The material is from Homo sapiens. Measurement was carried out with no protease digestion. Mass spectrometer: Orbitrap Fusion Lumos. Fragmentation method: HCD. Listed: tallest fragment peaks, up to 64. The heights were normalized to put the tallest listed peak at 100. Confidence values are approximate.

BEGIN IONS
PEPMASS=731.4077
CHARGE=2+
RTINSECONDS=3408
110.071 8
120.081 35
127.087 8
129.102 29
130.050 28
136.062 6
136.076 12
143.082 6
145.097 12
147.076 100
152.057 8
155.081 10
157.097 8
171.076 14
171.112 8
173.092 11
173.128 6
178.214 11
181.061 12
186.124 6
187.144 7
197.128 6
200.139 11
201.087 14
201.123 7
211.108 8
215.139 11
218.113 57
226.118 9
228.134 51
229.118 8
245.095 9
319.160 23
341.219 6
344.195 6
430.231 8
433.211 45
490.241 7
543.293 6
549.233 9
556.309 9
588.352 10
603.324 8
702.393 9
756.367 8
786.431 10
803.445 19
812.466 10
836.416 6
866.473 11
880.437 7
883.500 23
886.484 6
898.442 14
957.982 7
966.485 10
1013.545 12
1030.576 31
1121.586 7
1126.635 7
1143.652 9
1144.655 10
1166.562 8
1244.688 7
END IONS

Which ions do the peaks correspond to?
120.081 = imm. F, 130.050 = y1-NH3, 145.097 = int TA-CO, 147.076 = y1, 155.081 = int TA-H2O, 173.092 = int TA, 187.144 = int IT-CO, 197.128 = int IT-H2O, 200.139 = a2, 201.087 = y2-NH3, 211.108 = b2-NH3, 215.139 = int IT, 218.113 = y2, 228.134 = b2, 319.160 = y3, 341.219 = b3, 344.195 = int TNK, 556.309 = b5, 812.466 = b7, 866.473 = b8-NH3, 883.500 = b8, 1013.545 = b9-NH3, 1030.576 = b9, 1121.586 = y10, 1126.635 = b10-NH3, 1143.652 = b10, 1144.655 = b10 iso1, 1244.688 = b11

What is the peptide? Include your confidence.
LNITNKQAFITAQ
Match confidence: 0.99

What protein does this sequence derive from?
Carbamoyl-phosphate synthase [ammonia], mitochondrial (CPS1, P31327), residues 323 to 335.

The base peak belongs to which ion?
That peak, m/z 147.076, is y1: the last residue (Q), charge 1+.